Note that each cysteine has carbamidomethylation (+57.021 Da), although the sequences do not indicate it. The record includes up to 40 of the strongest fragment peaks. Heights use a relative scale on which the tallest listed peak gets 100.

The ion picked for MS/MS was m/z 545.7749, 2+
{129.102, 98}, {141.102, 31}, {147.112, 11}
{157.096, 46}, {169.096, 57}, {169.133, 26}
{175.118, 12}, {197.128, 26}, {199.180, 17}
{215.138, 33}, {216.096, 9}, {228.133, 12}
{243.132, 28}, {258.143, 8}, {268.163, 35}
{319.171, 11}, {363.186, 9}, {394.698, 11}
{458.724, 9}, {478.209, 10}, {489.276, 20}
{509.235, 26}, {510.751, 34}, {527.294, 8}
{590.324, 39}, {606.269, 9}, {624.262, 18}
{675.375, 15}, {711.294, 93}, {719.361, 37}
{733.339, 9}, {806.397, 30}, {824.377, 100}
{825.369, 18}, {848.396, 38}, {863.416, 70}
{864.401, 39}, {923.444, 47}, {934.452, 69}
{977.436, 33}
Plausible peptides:
  GVAGSETGLGSR - 90%
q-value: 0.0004
Neutral mass: 1089.535 Da
Ions assigned: y1 at 175.118 | y3 at 319.171 | y5 at 489.276 | y6 at 590.324 | y7 at 719.361 | y8 at 806.397 | y9 at 863.416 | y10 at 934.452 | b2 at 157.096 | b3 at 228.133 | y8-18^2+ at 394.698 | y10-18^2+ at 458.724 | a2 at 129.102 | int AGS at 216.096 | int LGS at 258.143

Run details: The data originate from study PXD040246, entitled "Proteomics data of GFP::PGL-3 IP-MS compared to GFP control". The analysed material came from Caenorhabditis elegans. Sample conditions: material: embryos; treatment: heat stress (26 °C); extract: GFP-Trap immunoprecipitation. The protein sample was treated with trypsin for digestion. Acquisition details: instrument Orbitrap Exploris 480, fragmentation HCD.